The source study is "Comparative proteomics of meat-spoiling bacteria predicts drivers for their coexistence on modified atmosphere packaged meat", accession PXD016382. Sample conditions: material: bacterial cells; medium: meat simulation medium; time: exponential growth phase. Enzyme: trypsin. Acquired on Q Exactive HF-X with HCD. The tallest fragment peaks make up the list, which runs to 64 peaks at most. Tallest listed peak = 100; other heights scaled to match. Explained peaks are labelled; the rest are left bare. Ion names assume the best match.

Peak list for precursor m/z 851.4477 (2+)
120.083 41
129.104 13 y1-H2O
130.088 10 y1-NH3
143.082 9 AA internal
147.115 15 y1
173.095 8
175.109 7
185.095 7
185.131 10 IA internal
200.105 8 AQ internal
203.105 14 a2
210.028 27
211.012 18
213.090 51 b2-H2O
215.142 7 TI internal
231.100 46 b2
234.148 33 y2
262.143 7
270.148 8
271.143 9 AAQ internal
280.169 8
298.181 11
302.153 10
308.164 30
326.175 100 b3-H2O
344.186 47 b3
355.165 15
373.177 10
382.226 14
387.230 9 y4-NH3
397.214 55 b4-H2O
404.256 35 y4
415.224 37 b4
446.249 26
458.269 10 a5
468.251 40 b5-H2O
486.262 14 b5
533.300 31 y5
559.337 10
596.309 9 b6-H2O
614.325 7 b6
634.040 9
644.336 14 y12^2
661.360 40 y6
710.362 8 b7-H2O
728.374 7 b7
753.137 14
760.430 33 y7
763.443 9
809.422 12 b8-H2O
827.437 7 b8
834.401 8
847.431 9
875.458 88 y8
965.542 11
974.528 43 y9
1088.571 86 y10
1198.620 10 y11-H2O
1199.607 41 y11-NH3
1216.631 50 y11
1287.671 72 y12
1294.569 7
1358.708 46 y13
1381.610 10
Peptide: ETIAAQNVDVQEGLSK 99%
Modified residues: none; Calculated mass: 1700.8581 Da; Mass error: +13.4 ppm; Share of listed intensity explained: 78%; Cleavages seen: 13 of 15; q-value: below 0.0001; Neutral mass: 1700.881 Da; Order not fixed by the main ion series: E1-T2, G13-L14